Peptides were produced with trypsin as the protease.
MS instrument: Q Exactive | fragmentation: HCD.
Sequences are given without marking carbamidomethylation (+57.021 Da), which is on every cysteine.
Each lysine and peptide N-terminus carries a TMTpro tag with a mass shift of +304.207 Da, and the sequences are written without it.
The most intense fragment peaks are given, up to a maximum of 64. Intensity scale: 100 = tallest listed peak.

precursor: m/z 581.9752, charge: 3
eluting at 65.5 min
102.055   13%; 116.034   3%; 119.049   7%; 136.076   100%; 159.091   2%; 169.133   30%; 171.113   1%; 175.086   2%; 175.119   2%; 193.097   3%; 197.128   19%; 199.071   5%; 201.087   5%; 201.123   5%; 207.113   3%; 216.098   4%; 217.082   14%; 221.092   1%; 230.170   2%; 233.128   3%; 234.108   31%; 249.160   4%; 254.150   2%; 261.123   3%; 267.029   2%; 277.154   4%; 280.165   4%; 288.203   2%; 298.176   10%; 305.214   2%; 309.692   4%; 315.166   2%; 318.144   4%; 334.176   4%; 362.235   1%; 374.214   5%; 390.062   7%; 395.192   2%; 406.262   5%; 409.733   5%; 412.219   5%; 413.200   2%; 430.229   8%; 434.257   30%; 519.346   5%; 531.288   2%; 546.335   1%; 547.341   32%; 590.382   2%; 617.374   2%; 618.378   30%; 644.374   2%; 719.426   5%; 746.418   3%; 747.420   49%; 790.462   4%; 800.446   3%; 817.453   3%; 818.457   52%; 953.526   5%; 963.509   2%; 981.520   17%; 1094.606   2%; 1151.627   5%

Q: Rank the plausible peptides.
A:
1. EIAEAYLGYPVTN: very high

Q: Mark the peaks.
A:
mz,ion
102.055,imm(E)
116.034,y1-NH3+
136.076,imm(Y)
169.133,internal PV-CO
171.113,internal LG
193.097,internal GY-CO
197.128,internal PV
201.087,internal AE
201.123,internal VT
216.098,y2-H2O+
217.082,y2-NH3+
221.092,internal GY
233.128,internal YP-CO
234.108,y2+
249.160,internal YL-CO
261.123,internal YP
277.154,internal YL
280.165,internal PVT-H2O
298.176,internal PVT
305.214,cleaved tag
315.166,y3-H2O+
318.144,internal GYP
334.176,internal YLG
406.262,a1+
412.219,y4-H2O+
413.200,y4-NH3+
430.229,y4+
434.257,b1+
519.346,a2+
547.341,b2+
590.382,a3+
618.378,b3+
719.426,a4+
747.420,b4+
790.462,a5+
800.446,b5-H2O+
818.457,b5+
953.526,a6+
963.509,b6-H2O+
981.520,b6+
1094.606,b7+
1151.627,b8+

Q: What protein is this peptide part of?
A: Heat shock 70 kDa protein 1A (HSPA1A, P0DMV8), residues 129 to 141.

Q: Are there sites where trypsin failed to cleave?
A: There are none.

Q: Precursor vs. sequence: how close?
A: Compared with the calculated m/z (581.9757), the error amounts to -0.8 ppm.